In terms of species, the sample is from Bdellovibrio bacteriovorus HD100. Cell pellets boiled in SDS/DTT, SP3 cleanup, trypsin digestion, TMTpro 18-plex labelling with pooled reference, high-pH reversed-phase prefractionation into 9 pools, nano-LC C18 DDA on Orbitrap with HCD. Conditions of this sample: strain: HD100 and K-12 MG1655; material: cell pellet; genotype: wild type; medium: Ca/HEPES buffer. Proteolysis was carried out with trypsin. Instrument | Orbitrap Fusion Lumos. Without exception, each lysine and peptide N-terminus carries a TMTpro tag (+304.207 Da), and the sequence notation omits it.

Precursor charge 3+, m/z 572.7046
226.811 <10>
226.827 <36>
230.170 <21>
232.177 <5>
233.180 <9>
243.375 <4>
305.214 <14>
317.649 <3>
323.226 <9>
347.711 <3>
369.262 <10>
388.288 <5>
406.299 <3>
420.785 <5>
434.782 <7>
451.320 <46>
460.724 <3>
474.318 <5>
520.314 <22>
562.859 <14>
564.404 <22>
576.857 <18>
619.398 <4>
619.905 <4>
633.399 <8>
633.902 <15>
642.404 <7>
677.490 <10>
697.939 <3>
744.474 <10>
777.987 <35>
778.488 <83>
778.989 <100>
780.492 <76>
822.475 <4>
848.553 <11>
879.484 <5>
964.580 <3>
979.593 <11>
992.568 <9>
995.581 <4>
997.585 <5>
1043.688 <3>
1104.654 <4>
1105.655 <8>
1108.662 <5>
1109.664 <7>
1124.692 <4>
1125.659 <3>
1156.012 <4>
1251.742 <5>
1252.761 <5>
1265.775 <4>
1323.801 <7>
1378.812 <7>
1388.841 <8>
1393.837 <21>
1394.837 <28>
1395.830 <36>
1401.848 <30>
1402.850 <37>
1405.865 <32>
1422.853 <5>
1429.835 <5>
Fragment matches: 451.320 = y1, 564.404 = y2, 520.314 = b4++, 576.857 = b5++, 305.214 = cleaved tag, 848.553 = y5, 979.593 = y6, 677.490 = y3, 369.262 = b1++, 633.399 = b6++, 434.782 = b2++
Candidates:
1) KMGNLLK, high, 95%
PTMs: only the fixed ones
Calculated monoisotopic mass: 1715.0949 Da
Error: -1.7 ppm
Explained intensity: 19%
Cleavages seen: 5 of 6
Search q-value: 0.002
Protein: 5'-nucleotidase (Bd3551, Q6MHJ1)
Location: 75-81
Organism: Bdellovibrio bacteriovorus
Observed mass: 1715.092 Da
Stretches of unproven order: G3-N4